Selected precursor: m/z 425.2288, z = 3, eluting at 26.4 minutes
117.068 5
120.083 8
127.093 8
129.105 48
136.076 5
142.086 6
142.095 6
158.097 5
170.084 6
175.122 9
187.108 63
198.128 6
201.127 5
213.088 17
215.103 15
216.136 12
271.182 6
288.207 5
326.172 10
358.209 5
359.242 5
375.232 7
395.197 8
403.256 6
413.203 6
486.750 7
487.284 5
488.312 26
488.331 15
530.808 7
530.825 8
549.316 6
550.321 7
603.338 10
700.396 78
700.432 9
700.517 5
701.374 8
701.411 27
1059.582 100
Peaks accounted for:
175.122	y1
288.207	y2
375.232	y3
488.312	y4
603.338	y5
700.396	y6
1059.582	y10
215.103	b2
358.209	y3-NH3
187.108	a2
213.088	internal PD
216.136	internal SK
326.172	internal PDL
413.203	internal PDLS
Rank 1: DVSGSKPDLSLR (near certain, 99%)
Mass error: -2.2 ppm
Share of listed intensity explained: 61%
Bond coverage: 7 of 11
Source protein: Glutaminyl-peptide cyclotransferase (Qpct, Q9CYK2)
Position in protein: 184-195
Neutral mass: 1272.665 Da

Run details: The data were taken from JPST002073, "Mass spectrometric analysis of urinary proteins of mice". The biological source of the sample is Mus musculus. Conditions of this sample: material: urine. The protease here was trypsin. Source instrument: TripleTOF 5600.